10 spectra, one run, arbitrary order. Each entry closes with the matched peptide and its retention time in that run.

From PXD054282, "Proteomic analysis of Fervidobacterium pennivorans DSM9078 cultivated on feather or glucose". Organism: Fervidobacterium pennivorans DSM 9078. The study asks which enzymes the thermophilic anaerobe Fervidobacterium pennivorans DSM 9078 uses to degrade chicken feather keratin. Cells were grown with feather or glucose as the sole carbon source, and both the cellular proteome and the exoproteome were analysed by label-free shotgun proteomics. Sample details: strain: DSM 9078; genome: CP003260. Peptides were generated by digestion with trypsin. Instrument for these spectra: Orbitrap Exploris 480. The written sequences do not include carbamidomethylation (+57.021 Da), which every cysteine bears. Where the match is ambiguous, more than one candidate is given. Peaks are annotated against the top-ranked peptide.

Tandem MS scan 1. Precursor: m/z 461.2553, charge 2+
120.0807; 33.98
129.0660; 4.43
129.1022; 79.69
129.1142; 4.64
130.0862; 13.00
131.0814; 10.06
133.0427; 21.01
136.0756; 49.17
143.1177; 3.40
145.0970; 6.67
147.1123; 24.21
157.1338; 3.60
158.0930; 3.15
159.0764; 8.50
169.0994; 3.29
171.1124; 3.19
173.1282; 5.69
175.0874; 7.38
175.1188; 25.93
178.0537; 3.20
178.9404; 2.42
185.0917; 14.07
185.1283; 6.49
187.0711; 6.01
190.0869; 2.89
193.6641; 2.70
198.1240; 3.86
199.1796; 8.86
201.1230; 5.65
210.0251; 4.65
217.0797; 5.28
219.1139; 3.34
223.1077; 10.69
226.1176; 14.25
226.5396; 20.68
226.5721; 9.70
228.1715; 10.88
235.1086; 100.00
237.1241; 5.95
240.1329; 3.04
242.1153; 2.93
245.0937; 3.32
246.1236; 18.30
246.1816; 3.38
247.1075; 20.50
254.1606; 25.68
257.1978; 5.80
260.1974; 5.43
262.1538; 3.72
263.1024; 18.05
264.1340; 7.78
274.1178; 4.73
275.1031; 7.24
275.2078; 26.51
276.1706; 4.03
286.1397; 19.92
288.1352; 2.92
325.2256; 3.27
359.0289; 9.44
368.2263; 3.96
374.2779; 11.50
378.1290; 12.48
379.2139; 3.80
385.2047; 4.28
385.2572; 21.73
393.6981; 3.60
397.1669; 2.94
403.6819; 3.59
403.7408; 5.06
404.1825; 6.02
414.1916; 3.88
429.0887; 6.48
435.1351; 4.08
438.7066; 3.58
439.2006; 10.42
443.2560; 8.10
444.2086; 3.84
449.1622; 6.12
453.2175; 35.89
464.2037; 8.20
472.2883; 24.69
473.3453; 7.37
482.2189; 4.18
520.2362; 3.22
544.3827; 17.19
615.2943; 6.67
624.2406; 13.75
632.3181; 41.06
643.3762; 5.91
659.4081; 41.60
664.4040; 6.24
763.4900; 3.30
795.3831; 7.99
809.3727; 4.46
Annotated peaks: [(147.1123, "y1 +K"), (275.2078, "y2 +K"), (374.2779, "y3 +V"), (473.3453, "y4 +V"), (544.3827, "y5 +A"), (659.4081, "y6 +D"), (403.7408, "y7++ +F"), (263.1024, "b2 +DF"), (378.1290, "b3 +D"), (449.1622, "b4 +A"), (129.1022, "y1-H2O"), (130.0862, "y1-NH3"), (257.1978, "y2-H2O"), (245.0937, "b2-H2O"), (235.1086, "a2"), (286.1397, "DAV internal"), (385.2047, "DAVV internal"), (120.0807, "immonium F")]
Rank 1: DFDAVVKK
Conf.: 99%
Retention time: 26.7 min

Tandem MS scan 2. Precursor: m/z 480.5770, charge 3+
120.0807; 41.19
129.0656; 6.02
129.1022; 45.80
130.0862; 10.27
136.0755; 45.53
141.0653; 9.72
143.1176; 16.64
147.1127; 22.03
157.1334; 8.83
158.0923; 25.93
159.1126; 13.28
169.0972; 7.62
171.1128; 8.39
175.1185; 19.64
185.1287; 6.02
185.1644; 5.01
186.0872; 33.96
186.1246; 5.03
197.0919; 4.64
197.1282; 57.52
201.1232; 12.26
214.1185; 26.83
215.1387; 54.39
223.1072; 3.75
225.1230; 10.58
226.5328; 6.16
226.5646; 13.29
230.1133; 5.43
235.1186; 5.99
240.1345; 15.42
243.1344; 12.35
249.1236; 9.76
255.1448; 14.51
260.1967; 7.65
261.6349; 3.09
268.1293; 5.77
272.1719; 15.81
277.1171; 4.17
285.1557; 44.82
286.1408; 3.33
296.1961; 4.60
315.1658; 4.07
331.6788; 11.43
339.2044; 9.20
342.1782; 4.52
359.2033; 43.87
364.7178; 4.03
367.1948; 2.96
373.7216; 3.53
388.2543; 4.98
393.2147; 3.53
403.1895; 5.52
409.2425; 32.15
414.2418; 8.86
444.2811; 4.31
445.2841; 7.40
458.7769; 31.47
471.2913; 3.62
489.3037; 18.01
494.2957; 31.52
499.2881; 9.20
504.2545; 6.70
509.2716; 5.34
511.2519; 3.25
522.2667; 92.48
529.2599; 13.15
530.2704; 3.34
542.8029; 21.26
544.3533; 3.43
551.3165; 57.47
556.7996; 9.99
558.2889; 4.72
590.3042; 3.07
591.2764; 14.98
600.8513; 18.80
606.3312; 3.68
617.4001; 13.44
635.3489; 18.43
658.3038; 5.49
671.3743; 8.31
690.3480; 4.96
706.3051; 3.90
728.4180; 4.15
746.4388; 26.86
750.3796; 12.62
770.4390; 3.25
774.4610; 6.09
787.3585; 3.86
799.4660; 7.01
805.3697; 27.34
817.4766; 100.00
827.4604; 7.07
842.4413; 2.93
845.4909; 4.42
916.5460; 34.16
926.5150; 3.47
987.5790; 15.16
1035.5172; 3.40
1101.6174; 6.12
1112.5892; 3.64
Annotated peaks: [(175.1185, "y1 +R"), (272.1719, "y2 +P"), (359.2033, "y3 +S"), (522.2667, "y4 +Y"), (261.6349, "y4++"), (635.3489, "y5 +I"), (750.3796, "y6 +D"), (1035.5172, "y9 +GEV"), (277.1171, "b2 +FE"), (591.2764, "b5 +KGE"), (690.3480, "b6 +V"), (805.3697, "b7 +D"), (403.1895, "b7++"), (158.0923, "y1-NH3"), (255.1448, "y2-NH3"), (342.1782, "y3-NH3"), (504.2545, "y4-H2O"), (223.1072, "b4-NH3++"), (787.3585, "b7-H2O"), (249.1236, "a2"), (268.1293, "GEV-H2O internal"), (286.1408, "GEV internal"), (315.1658, "EKG internal"), (120.0807, "immonium F"), (136.0755, "immonium Y")]
Rank 1: FEKGEVDIYSPR
Conf.: 99%
Retention time: 40.3 min

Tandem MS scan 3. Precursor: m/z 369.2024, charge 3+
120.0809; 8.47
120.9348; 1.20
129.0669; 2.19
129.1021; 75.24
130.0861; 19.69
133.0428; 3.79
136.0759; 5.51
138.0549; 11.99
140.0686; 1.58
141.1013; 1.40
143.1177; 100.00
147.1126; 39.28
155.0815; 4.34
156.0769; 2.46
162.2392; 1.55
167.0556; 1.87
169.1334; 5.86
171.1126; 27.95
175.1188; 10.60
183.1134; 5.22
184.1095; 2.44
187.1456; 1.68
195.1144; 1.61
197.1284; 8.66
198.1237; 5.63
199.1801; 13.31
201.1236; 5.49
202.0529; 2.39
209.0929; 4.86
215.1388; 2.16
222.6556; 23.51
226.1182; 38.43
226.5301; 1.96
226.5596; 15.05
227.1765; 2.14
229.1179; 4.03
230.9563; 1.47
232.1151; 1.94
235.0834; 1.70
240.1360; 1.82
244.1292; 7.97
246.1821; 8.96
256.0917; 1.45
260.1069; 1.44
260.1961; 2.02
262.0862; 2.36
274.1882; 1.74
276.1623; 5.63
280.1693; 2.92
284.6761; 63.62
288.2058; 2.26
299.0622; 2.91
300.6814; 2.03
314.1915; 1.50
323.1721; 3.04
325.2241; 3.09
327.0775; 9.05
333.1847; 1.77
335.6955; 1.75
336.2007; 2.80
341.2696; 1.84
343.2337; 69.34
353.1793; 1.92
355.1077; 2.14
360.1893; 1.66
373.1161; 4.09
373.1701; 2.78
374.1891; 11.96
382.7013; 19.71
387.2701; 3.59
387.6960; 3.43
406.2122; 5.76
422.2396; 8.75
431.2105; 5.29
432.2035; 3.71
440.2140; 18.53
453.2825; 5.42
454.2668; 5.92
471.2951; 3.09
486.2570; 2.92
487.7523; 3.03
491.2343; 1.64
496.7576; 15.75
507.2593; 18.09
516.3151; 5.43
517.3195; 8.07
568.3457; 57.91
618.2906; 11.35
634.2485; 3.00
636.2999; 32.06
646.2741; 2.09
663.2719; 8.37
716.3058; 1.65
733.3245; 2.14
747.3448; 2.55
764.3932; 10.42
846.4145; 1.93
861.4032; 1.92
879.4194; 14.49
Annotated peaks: [(147.1126, "y1 +K"), (246.1821, "y2 +V"), (406.2122, "y3 +C"), (507.2593, "y4 +T"), (636.2999, "y5 +E"), (764.3932, "y6 +K"), (382.7013, "y6++"), (879.4194, "y7 +D"), (440.2140, "y7++"), (496.7576, "y8++ +L"), (227.1765, "b2 +IL"), (129.1021, "y1-H2O"), (130.0861, "y1-NH3"), (618.2906, "y5-H2O"), (374.1891, "y6-NH3++"), (861.4032, "y7-H2O"), (431.2105, "y7-H2O++"), (487.7523, "y8-H2O++"), (199.1801, "a2"), (373.1701, "DKE internal"), (486.2570, "LDKE internal"), (133.0428, "immonium C(cam)")]
Rank 1: ILDKETCVK
Conf.: 99%
Retention time: 18.6 min

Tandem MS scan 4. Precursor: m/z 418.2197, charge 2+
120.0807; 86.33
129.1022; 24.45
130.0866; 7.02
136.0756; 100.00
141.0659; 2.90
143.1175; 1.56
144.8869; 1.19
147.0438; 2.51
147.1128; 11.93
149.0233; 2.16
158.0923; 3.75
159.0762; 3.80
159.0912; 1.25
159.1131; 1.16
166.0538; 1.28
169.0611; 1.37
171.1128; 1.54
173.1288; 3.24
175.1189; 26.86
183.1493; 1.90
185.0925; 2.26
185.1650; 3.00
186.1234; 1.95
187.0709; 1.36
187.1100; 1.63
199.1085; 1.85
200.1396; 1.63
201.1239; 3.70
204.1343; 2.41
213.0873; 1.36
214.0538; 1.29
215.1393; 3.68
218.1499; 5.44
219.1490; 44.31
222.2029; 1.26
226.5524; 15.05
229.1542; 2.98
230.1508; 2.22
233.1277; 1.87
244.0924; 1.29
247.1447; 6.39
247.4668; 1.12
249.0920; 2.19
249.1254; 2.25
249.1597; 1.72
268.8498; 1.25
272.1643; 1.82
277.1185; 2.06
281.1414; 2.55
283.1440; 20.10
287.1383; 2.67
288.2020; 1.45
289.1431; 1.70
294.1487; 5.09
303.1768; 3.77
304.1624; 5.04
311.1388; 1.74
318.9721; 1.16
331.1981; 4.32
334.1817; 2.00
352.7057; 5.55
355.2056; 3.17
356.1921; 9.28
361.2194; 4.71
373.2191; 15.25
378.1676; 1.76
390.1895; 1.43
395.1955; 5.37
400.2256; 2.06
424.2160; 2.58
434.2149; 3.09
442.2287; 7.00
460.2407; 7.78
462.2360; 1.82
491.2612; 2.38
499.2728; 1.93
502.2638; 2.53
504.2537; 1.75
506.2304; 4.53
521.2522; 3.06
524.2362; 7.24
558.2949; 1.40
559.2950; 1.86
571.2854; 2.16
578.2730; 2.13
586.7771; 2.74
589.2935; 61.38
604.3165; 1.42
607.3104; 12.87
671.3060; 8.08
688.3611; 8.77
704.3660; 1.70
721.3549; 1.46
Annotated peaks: [(175.1189, "y1 +R"), (373.2191, "y3 +PT"), (502.2638, "y4 +E"), (589.2935, "y5 +S"), (688.3611, "y6 +V"), (247.1447, "b2 +FV"), (158.0923, "y1-NH3"), (355.2056, "y3-H2O"), (356.1921, "y3-NH3"), (571.2854, "y5-H2O"), (219.1490, "a2"), (171.1128, "PT-CO internal"), (199.1085, "PT internal"), (120.0807, "immonium F")]
Rank 1: FVSEPTR
Conf.: 98%
Retention time: 20.0 min

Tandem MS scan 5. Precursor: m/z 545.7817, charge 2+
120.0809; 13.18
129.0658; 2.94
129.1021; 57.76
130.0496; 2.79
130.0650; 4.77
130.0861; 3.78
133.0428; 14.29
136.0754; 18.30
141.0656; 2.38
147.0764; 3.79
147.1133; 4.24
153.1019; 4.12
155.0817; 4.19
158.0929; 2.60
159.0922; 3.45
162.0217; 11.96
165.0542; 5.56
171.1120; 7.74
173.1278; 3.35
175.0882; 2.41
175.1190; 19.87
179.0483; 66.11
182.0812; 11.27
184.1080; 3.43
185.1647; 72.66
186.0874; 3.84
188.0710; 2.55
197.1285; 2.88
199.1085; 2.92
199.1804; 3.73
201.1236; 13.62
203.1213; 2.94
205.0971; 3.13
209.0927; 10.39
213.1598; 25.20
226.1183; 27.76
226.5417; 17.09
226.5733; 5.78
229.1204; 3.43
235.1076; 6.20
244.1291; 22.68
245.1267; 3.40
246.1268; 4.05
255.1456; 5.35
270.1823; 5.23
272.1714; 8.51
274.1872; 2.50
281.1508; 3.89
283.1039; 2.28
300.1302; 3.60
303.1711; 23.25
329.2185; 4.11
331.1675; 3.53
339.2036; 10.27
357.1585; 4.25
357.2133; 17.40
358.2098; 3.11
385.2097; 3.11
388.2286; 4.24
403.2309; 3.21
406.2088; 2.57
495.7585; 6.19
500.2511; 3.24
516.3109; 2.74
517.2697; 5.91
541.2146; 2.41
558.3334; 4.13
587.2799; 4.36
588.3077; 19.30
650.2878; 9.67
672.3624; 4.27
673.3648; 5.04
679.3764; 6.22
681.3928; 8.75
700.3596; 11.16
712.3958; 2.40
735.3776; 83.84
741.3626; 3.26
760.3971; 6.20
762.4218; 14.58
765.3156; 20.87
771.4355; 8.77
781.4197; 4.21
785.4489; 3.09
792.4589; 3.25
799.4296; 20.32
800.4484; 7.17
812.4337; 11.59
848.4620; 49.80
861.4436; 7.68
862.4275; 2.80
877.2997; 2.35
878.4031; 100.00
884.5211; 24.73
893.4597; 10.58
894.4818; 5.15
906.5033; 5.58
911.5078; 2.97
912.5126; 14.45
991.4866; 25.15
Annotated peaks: [(179.0483, "y1 +C"), (650.2878, "y5"), (765.3156, "y6 +D"), (878.4031, "y7 +L"), (991.4866, "y8 +L"), (213.1598, "b2 +VL"), (712.3958, "b6"), (799.4296, "b7 +S"), (912.5126, "b8 +I"), (781.4197, "b7-H2O"), (185.1647, "a2"), (771.4355, "a7"), (884.5211, "a8"), (133.0428, "immonium C(cam)")]
Rank 1: VLLDRDSIC
Conf.: 99%
Retention time: 50.5 min

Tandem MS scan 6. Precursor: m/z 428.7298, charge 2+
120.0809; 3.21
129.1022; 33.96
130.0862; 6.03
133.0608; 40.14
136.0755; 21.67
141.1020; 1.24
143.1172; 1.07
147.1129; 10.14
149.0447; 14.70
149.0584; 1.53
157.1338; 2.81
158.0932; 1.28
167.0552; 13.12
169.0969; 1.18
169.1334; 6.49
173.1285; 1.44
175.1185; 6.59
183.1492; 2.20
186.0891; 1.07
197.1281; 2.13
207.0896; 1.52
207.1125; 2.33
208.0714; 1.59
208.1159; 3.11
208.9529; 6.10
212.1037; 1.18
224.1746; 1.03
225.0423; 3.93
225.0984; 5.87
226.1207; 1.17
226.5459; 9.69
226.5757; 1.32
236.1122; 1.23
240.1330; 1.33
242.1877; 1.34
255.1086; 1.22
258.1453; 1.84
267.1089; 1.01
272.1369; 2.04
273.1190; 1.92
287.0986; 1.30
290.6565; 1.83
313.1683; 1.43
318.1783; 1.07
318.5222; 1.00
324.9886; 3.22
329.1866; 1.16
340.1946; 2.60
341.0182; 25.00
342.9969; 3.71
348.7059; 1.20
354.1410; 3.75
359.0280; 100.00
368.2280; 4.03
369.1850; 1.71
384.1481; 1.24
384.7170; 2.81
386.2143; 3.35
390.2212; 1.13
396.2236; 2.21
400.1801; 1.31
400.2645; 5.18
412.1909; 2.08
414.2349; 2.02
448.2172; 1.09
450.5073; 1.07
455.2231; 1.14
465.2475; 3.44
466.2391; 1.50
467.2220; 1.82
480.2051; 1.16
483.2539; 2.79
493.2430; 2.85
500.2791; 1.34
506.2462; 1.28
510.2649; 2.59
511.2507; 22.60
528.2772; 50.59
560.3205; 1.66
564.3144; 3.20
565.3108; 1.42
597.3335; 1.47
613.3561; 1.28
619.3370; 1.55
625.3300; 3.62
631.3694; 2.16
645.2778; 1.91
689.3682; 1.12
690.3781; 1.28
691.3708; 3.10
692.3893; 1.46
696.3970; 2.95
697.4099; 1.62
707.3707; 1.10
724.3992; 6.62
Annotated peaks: [(133.0608, "y1 +N"), (242.1877, "b2 +KL"), (414.2349, "b4 +GD"), (528.2772, "b5 +N"), (625.3300, "b6 +P"), (313.1683, "b6++"), (724.3992, "b7 +V"), (224.1746, "b2-H2O"), (396.2236, "b4-H2O"), (510.2649, "b5-H2O"), (511.2507, "b5-NH3"), (707.3707, "b7-NH3"), (500.2791, "a5"), (597.3335, "a6"), (287.0986, "GDN internal"), (400.1801, "LGDN internal")]
Rank 1: KLGDNPVN
Conf.: 95%
Retention time: 20.5 min

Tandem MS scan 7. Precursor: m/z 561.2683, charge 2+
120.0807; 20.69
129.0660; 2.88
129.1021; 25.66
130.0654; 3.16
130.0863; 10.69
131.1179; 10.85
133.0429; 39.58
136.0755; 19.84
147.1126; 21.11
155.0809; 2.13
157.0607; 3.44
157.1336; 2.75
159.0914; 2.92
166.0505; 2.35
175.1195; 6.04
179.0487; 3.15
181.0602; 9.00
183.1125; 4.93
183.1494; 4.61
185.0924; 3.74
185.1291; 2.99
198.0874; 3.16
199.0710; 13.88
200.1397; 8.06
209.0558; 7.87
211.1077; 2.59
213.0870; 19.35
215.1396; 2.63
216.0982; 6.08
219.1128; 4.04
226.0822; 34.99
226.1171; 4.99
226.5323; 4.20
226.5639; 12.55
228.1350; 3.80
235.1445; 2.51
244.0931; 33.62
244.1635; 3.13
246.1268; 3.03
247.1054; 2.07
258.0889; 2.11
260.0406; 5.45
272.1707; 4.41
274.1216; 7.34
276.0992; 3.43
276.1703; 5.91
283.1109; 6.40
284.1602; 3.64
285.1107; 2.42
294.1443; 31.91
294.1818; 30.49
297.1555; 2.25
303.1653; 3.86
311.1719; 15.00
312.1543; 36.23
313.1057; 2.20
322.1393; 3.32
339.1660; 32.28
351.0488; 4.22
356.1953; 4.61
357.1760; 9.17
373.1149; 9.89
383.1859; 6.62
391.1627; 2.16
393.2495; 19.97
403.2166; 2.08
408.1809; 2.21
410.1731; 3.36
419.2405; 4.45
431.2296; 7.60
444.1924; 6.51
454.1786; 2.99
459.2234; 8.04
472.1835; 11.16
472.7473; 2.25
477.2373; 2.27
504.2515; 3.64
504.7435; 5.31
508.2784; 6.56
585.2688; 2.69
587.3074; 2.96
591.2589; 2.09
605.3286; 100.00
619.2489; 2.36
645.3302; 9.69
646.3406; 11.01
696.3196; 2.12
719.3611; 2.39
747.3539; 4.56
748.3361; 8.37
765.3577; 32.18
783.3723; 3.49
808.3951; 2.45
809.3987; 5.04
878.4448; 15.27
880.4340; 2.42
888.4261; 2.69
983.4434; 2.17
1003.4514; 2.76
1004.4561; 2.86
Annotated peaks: [(147.1126, "y1 +K"), (294.1818, "y2 +F"), (393.2495, "y3 +V"), (508.2784, "y4 +D"), (605.3286, "y5 +P"), (303.1653, "y5++"), (765.3577, "y6 +C"), (383.1859, "y6++"), (878.4448, "y7 +L"), (244.0931, "b2 +EN"), (357.1760, "b3 +L"), (129.1021, "y1-H2O"), (130.0863, "y1-NH3"), (276.1703, "y2-H2O"), (246.1268, "y4-NH3++"), (747.3539, "y6-H2O"), (748.3361, "y6-NH3"), (226.0822, "b2-H2O"), (339.1660, "b3-H2O"), (216.0982, "a2"), (185.0924, "PD-CO internal"), (200.1397, "NL-CO internal"), (213.0870, "PD internal"), (228.1350, "NL internal"), (258.0889, "CP internal"), (274.1216, "LC internal"), (312.1543, "PDV internal"), (373.1149, "CPD internal"), (459.2234, "PDVF internal"), (472.1835, "CPDV internal"), (120.0807, "immonium F"), (133.0429, "immonium C(cam)")]
Rank 1: ENLCPDVFK
Conf.: 99%
Retention time: 55.7 min

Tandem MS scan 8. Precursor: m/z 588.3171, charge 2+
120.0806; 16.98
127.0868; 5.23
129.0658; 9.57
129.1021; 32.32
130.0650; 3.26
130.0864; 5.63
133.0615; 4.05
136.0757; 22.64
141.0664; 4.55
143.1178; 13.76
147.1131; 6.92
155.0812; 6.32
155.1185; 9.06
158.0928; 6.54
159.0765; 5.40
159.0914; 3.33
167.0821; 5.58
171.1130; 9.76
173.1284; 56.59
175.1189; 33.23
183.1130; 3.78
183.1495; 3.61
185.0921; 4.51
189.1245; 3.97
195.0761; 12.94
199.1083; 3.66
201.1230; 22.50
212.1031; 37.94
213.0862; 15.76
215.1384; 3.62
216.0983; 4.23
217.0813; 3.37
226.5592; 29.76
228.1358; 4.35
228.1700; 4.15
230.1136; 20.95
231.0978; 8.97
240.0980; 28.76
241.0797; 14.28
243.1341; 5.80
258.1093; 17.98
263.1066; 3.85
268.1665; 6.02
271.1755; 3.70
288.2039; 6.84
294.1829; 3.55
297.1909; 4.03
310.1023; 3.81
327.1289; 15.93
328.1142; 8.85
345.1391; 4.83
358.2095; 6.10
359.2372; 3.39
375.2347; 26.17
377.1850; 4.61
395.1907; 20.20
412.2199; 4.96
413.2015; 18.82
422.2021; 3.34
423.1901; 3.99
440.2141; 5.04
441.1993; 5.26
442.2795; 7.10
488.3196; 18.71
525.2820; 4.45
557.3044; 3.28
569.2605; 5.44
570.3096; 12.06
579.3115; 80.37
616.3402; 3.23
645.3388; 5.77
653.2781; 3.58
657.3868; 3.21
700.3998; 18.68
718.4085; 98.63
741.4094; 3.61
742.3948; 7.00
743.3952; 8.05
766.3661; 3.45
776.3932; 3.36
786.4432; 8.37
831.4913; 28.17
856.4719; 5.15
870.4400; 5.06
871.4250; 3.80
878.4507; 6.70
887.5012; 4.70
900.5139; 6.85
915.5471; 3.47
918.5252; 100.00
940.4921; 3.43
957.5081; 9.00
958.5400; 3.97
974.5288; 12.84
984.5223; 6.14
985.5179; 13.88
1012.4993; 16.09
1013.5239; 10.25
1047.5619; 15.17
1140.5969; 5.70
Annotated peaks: [(175.1189, "y1 +R"), (288.2039, "y2 +L"), (375.2347, "y3 +S"), (488.3196, "y4 +I"), (718.4085, "y6 +ET"), (831.4913, "y7 +I"), (918.5252, "y8 +S"), (1047.5619, "y9 +E"), (258.1093, "b2 +QE"), (345.1391, "b3 +S"), (158.0928, "y1-NH3"), (271.1755, "y2-NH3"), (358.2095, "y3-NH3"), (700.3998, "y6-H2O"), (900.5139, "y8-H2O"), (240.0980, "b2-H2O"), (241.0797, "b2-NH3"), (327.1289, "b3-H2O"), (328.1142, "b3-NH3"), (440.2141, "b4-H2O"), (441.1993, "b4-NH3"), (569.2605, "b5-H2O"), (230.1136, "a2"), (579.3115, "precursor-H2O++"), (173.1284, "SI-CO internal"), (183.1130, "SI-H2O internal"), (201.1230, "SI internal"), (213.0862, "ET-H2O internal"), (215.1384, "TI internal"), (217.0813, "ES internal"), (231.0978, "ET internal"), (243.1341, "IE internal")]
Rank 1: QESIETISLR
Conf.: 99%
Retention time: 53.3 min

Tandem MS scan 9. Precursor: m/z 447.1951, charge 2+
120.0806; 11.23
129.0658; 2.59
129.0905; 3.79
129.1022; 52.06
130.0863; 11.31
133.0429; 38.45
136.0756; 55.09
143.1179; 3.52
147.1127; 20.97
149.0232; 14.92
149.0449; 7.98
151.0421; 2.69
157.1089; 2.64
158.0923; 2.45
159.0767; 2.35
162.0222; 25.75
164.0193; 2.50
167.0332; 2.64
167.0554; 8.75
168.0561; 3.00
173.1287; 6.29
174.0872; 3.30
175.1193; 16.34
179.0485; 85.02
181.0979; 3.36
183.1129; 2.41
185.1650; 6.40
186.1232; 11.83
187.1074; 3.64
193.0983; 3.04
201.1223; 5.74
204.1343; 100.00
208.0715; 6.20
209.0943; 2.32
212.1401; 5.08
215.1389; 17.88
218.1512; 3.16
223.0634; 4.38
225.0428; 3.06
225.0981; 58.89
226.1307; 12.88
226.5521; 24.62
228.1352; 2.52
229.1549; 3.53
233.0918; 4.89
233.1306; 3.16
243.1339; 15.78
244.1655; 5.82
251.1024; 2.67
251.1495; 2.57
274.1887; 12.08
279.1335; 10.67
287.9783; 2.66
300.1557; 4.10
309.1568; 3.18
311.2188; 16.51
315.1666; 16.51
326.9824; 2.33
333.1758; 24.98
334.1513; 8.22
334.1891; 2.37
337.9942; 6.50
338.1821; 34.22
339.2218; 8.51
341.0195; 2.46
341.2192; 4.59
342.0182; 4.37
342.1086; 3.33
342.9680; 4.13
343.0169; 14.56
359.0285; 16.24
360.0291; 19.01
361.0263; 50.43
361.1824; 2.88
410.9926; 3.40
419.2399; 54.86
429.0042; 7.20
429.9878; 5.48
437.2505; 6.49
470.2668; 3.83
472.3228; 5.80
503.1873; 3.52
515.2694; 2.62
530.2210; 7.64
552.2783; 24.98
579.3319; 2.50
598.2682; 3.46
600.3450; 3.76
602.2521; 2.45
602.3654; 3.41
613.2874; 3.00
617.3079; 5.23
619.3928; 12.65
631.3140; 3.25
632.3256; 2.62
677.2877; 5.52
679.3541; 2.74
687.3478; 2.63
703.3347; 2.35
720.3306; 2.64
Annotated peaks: [(179.0485, "y1 +C"), (342.1086, "y2 +Y"), (225.0981, "b2 +SH"), (338.1821, "b3 +I"), (437.2505, "b4 +V"), (552.2783, "b5 +D"), (419.2399, "b4-H2O"), (133.0429, "immonium C(cam)"), (136.0756, "immonium Y")]
Rank 1: SHIVDYC
Conf.: 90%
Retention time: 27.2 min

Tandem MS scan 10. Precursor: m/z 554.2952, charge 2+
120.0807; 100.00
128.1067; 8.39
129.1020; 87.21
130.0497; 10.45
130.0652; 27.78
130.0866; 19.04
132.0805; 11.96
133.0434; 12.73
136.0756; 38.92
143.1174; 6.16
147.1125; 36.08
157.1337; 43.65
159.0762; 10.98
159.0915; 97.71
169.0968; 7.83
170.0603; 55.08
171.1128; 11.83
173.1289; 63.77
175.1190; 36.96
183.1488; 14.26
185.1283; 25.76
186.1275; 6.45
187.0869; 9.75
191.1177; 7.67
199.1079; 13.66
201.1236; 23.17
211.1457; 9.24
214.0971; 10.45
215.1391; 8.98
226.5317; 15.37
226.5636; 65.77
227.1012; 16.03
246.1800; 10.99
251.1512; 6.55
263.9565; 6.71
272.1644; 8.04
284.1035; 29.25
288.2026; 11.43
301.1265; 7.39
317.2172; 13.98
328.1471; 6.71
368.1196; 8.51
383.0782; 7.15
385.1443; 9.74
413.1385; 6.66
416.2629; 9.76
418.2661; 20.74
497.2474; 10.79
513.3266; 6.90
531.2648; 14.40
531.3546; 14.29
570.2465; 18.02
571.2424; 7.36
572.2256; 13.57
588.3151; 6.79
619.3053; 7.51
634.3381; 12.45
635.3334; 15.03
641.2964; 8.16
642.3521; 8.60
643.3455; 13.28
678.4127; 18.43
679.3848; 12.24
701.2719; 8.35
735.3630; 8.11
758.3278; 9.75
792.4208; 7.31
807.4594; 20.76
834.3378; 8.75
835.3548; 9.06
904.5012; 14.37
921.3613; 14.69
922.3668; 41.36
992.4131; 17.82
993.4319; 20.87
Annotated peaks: [(147.1125, "y1 +K"), (246.1800, "y2 +V"), (317.2172, "y3 +A"), (418.2661, "y4 +T"), (531.3546, "y5 +L"), (678.4127, "y6 +F"), (807.4594, "y7 +E"), (301.1265, "b2 +WN"), (129.1020, "y1-H2O"), (130.0866, "y1-NH3"), (201.1236, "y4-NH3++"), (284.1035, "b2-NH3"), (413.1385, "b3-NH3"), (120.0807, "immonium F"), (159.0915, "immonium W")]
Rank 1: WNEFLTAVK
Conf.: 99%
Retention time: 67.9 min